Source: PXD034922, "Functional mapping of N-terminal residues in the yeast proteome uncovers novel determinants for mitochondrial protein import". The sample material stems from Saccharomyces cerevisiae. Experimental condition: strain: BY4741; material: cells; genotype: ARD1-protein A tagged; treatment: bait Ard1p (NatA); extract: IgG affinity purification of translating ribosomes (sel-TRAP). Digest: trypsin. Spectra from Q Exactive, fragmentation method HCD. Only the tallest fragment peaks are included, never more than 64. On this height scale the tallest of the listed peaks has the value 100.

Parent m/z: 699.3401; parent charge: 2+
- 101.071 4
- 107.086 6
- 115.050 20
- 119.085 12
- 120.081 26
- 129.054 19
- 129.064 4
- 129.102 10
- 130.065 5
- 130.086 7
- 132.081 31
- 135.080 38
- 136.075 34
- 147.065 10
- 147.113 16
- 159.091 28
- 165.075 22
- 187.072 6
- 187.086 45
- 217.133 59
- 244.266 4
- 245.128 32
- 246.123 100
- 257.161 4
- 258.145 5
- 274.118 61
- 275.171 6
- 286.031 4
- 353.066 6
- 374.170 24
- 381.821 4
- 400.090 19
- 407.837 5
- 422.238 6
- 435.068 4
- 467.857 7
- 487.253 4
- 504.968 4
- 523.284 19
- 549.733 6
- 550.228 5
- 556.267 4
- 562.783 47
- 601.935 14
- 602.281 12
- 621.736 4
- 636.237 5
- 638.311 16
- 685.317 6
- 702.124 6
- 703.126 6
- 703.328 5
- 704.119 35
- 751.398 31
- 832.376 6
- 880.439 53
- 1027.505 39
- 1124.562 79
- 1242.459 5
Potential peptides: {"SWPFELDTFQK": "almost certain"}
Intensity explained: 63%
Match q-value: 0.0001
From protein: Antiviral helicase SKI2 (SKI2, P35207)
Position in protein: 325-335
Organism: Saccharomyces cerevisiae
Stretches of unproven order: S1-W2
Peak assignments:
147.113,y1
275.171,y2
422.238,y3
523.284,y4
638.311,y5
751.398,y6
880.439,y7
1027.505,y8
1124.562,y9
562.783,y9 2+
274.118,b2
129.102,y1-H2O
130.086,y1-NH3
257.161,y2-H2O
258.145,y2-NH3
246.123,a2
217.133,PF-CO internal
245.128,PF internal
374.170,PFE internal
487.253,PFEL internal
602.281,PFELD internal
703.328,PFELDT internal
101.071,immonium Q
120.081,immonium F
159.091,immonium W